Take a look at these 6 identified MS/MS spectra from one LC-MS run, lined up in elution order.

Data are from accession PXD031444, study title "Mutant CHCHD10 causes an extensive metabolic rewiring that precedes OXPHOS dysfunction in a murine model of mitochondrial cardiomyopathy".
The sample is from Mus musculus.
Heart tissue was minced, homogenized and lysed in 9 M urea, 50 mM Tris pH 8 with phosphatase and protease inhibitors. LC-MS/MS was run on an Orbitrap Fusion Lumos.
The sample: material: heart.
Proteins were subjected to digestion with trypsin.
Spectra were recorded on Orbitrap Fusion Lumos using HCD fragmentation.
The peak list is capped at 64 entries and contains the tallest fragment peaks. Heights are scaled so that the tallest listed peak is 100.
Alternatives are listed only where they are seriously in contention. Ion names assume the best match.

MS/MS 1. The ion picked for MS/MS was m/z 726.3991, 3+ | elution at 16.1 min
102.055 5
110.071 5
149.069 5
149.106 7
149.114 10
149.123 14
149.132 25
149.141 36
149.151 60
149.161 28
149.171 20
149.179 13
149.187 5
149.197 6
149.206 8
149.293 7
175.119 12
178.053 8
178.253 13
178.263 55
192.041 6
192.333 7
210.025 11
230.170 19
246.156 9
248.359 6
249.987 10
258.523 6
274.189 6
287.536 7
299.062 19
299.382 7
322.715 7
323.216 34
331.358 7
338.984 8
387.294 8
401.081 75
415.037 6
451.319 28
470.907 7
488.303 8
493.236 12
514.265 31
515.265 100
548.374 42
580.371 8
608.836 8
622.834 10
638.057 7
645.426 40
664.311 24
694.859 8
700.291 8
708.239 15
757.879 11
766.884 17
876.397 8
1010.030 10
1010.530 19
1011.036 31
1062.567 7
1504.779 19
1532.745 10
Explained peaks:
- 102.06: imm. E
- 323.22: y3²⁺
- 451.32: y1
- 548.37: y2
- 622.83: b10²⁺
- 645.43: y3
- 694.86: b12²⁺
- 757.88: b14-H2O²⁺
- 766.88: b14²⁺
- 1062.57: y8
- 1532.75: b14
Likeliest peptide: (+304.21)-SRSPGTPAGEGSGSPPK(+304.21) (confidence 90%)
Backbone bonds with an ion: 6 of 16 | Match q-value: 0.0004

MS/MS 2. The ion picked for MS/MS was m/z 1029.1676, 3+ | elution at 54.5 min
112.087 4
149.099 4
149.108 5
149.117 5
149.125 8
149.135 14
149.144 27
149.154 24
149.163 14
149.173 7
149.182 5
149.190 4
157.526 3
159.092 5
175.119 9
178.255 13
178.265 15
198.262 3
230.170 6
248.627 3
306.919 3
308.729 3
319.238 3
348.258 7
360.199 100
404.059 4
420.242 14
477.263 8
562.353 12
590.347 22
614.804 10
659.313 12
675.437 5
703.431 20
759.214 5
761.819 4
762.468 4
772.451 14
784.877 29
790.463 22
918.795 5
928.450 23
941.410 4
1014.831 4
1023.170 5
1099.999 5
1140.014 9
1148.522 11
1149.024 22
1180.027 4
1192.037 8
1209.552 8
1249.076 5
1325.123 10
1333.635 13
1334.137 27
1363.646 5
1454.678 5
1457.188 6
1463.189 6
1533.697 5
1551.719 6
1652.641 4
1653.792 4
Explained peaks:
- 112.09: imm. R-NH3
- 159.09: imm. W
- 175.12: y1
- 360.20: y4
- 420.24: b1
- 477.26: b2
- 562.35: a3
- 590.35: b3
- 614.80: y13²⁺
- 659.31: y7
- 675.44: a4
- 703.43: b4
- 762.47: a5
- 772.45: b5-H2O
- 784.88: y17²⁺
- 790.46: b5
- 928.45: y10
- 1023.17: parent-H2O³⁺
- 1100.00: y23²⁺
- 1140.01: y24-NH3²⁺
- 1148.52: y24²⁺
- 1149.02: y24²⁺ 13C
- 1192.04: y25²⁺
- 1325.12: y28-NH3²⁺
- 1333.64: y28²⁺
- 1334.14: y28²⁺ 13C
- 1363.65: b25²⁺
- 1551.72: y17-NH3
Likeliest peptide: (+304.21)-DGLLSPGSWNGEPGGEGSRPATPSDGAGR (confidence 90%)
Backbone bonds with an ion: 12 of 28 | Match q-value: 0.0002

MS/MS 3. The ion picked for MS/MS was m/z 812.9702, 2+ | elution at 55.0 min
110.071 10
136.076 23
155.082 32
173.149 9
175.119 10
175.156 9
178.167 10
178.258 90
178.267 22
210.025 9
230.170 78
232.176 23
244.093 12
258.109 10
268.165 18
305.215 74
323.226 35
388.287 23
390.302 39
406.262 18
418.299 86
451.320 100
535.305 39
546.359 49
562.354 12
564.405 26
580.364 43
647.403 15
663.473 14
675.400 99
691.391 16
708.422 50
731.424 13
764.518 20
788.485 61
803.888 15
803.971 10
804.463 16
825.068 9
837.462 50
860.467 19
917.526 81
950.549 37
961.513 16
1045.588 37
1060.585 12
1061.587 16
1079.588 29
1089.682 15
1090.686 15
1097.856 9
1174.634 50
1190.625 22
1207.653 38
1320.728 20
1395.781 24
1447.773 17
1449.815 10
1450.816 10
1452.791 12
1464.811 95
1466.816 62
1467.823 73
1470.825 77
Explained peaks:
- 258.11: internal QE
- 305.22: intact tag
- 390.30: a1
- 418.30: b1
- 451.32: y1
- 546.36: b2
- 562.35: y2-H2O
- 580.36: y2
- 647.40: a3
- 675.40: b3
- 691.39: y3-NH3
- 708.42: y3
- 788.49: b4
- 803.97: parent-H2O²⁺
- 804.46: parent-NH3²⁺
- 837.46: y4
- 917.53: b5
- 950.55: y5
- 1045.59: b6
- 1061.59: y6-H2O
- 1079.59: y6
- 1174.63: b7
- 1190.63: y7-NH3
- 1207.65: y7
Likeliest peptide: (+304.21)-LQELEQEK(+304.21) (confidence 90%)
Backbone bonds with an ion: 7 of 7 | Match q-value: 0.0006
Looks chimeric with: (+304.21)-TEPVETVLK(+304.21), charge 2, m/z 812.50; its peaks: b2 535.31, y2 564.41, y3 663.47, b4 731.42, y4 764.52, b5 860.47, b6 961.51, b7 1060.59, y7 1089.68

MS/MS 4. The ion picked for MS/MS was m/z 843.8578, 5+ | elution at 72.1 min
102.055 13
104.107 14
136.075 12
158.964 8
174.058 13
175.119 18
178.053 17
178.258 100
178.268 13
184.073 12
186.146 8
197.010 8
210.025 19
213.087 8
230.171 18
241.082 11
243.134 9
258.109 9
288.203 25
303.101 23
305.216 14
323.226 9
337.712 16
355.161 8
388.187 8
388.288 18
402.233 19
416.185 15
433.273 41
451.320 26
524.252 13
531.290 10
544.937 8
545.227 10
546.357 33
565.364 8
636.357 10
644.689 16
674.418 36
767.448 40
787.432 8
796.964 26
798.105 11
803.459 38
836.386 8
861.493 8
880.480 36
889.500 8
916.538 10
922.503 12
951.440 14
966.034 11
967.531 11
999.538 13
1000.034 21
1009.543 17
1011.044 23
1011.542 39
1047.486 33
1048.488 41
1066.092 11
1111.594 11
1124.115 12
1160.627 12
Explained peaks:
- 102.06: imm. E
- 175.12: y1
- 288.20: y2
- 305.22: intact tag
- 433.27: b1
- 531.29: y4
- 546.36: b2
- 674.42: b3
- 767.45: y10²⁺
- 796.96: b8²⁺
- 803.46: b4
- 880.48: y12-NH3²⁺
- 916.54: b5
- 1011.04: b12²⁺
- 1011.54: b12²⁺ 13C
Likeliest peptide: (+304.21)-QLQELEDK(+304.21)QNADISAM(+15.99)QDTINK(+304.21)LENELR (confidence 90%)
Backbone bonds with an ion: 11 of 27 | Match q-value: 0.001

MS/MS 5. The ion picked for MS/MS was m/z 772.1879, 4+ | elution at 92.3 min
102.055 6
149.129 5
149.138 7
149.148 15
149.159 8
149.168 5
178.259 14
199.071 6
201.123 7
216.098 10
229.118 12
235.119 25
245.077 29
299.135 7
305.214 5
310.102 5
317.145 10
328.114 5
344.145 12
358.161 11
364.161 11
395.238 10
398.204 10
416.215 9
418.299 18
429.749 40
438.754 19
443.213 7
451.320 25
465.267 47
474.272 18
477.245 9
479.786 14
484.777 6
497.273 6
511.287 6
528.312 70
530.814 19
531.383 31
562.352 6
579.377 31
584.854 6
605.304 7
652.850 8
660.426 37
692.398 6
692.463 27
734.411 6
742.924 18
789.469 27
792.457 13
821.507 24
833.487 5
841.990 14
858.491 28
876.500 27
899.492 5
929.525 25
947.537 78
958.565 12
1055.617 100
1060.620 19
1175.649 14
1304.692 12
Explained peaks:
- 102.06: imm. E
- 201.12: internal VT
- 216.10: internal TN
- 229.12: internal ID
- 235.12: internal PH
- 245.08: internal DE
- 299.14: internal TNT-H2O
- 305.21: intact tag
- 317.15: internal TNT
- 344.15: internal DEV
- 358.16: internal IDE
- 364.16: internal PHE
- 416.22: internal VTNT
- 418.30: b1
- 443.21: internal DEVV
- 451.32: y1
- 477.25: internal IPHE
- 479.79: y5²⁺
- 528.31: y6²⁺
- 531.38: b2
- 562.35: y2-NH3
- 579.38: y2
- 584.85: y7²⁺
- 605.30: internal PHEIQ
- 660.43: b3
- 692.40: y9²⁺
- 692.46: y3
- 734.41: y10-NH3²⁺
- 742.92: y10²⁺
- 789.47: b4
- 792.46: y11²⁺
- 821.51: y4
- 833.49: y12-NH3²⁺
- 841.99: y12²⁺
- 858.49: b5-H2O
- 876.50: b5
- 929.53: b6-H2O
- 947.54: b6
- 958.57: y5
- 1055.62: y6
- 1060.62: b7
- 1175.65: b8
- 1304.69: b9
Likeliest peptide: (+304.21)-LIEESAIDEVVVTNTIPHEIQK(+304.21) (confidence 99%)
Backbone bonds with an ion: 20 of 21 | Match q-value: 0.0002

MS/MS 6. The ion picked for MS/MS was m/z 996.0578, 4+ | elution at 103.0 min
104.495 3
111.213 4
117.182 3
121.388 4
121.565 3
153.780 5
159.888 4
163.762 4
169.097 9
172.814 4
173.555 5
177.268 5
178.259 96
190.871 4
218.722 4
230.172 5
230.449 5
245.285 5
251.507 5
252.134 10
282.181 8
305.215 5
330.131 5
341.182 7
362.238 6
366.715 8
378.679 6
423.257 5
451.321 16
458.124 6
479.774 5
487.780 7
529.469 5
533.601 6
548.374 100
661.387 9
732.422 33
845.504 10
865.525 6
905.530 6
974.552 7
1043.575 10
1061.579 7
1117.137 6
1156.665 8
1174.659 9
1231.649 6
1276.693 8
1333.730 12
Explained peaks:
- 169.10: internal PA
- 282.18: internal LPA
- 305.22: intact tag
- 330.13: internal AEE
- 341.18: internal PATA
- 362.24: b1
- 451.32: y1
- 479.77: y6-H2O²⁺
- 548.37: y2
- 661.39: b4
- 732.42: b5
- 845.50: b6
- 905.53: y5
- 974.55: b7
- 1043.58: b8-H2O
- 1061.58: b8
- 1117.14: b16²⁺
- 1156.67: b9-H2O
- 1174.66: b9
- 1276.69: b19²⁺
Likeliest peptide: (+304.21)-GGLEAIESLPALESEK(+304.21)GDFLPATAAEEVPK(+304.21) (confidence 90%)
Backbone bonds with an ion: 12 of 29 | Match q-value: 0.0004